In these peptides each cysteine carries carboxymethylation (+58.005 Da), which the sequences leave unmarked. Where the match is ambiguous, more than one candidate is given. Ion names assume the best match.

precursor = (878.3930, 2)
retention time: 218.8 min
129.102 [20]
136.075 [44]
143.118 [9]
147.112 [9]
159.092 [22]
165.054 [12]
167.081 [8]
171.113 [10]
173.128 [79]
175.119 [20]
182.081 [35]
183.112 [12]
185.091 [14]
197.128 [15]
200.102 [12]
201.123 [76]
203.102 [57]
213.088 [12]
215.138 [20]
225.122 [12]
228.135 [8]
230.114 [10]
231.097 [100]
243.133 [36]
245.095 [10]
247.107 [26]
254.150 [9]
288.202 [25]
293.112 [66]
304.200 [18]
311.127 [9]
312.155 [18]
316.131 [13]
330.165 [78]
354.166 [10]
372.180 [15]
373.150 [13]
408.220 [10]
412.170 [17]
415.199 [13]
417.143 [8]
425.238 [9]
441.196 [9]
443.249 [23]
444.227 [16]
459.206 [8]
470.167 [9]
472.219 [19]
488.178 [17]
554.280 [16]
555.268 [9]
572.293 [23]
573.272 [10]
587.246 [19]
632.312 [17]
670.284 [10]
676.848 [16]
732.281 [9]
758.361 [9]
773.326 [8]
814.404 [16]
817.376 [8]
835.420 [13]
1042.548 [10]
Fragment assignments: int TE (231.097); a2 (173.128); b3 (330.165); b2 (201.123); y2-H2O (293.112); int TE-CO (203.102); immonium Y (136.075); int IE (243.133); y1 (182.081); b5 (572.293); b4 (443.249); immonium W (159.092); int IE-CO (215.138); b3-H2O (312.155); y3 (412.170); int EWDG (488.178); b5-H2O (554.280); int GPM(ox)A (373.150); int EW (316.131); int PM(ox)AV (415.199); b2-H2O (183.112); int IE-H2O (225.122); int TE-H2O (213.088); int AV (171.113); int PM(ox) (245.095); b4-H2O (425.238); y2 (311.127); int AV-CO (143.118); b6 (758.361); int DGPM(ox) (417.143)
Likeliest peptide: SIELEWDGPM(ox)AVTEY [98%]
Modifications: oxidation on M10; Precursor error: +0.3 ppm; Matched intensity: 66%; Bonds covered: 8 of 14; Termini: one end was not made by the enzyme

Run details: Species listed for the study: Callithrix jacchus and Mus musculus. Sample conditions: health: normal; time: adult; extract: postsynaptic density fraction. The sample was digested using trypsin. For these measurements the instrument was Q Exactive HF-X and fragmentation was done by HCD.